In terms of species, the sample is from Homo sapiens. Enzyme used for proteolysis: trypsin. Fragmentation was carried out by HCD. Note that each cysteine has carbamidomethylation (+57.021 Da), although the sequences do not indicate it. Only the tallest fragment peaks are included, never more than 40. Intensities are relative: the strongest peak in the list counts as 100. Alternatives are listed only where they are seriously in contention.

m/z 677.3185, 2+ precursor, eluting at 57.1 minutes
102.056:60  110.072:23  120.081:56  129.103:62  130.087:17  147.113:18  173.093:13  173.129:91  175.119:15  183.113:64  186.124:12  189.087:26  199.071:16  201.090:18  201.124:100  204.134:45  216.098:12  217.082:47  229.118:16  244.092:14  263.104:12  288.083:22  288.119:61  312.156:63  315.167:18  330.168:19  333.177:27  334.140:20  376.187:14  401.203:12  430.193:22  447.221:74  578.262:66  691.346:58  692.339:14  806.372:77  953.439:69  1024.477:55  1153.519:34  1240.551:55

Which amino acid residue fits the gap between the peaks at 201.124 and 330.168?
The peaks are 129.044 apart, matching glutamate (E) with residue mass 129.043.

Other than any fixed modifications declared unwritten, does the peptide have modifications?
Yes. Modification entry: deamidation on Q10.

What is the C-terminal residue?
K (lysine).

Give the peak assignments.
mz,ion
147.11,y1
204.13,y2
333.18,y3
447.22,y4
578.26,y5
691.35,y6
806.37,y7
953.44,y8
1024.48,y9
1153.52,y10
1240.55,y11
201.12,b2
330.17,b3
401.20,b4
129.10,y1-H2O
130.09,y1-NH3
186.12,y2-H2O
315.17,y3-H2O
430.19,y4-NH3
183.11,b2-H2O
312.16,b3-H2O
173.13,a2
189.09,SE-CO internal
199.07,SE-H2O internal
216.10,NQ[+0.9840]-CO internal
217.08,SE internal
229.12,DL internal
244.09,NQ[+0.9840] internal
263.10,FD internal
288.12,SEA internal
334.14,AFD internal
376.19,FDL internal
102.06,imm(E)
120.08,imm(F)

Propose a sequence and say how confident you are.
ISEAFDLMNQ[+0.9840]GK - 90%

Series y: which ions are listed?
y1, y2, y3, y4, y5, y6, y7, y8, y9, y10 and y11.

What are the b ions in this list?
b2, b3 and b4.

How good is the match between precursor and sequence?
Calc. m/z 677.3214, error -4.3 ppm.

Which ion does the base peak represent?
What appears at m/z 201.124 is b2, namely the first 2 residues (IS), charge 1+.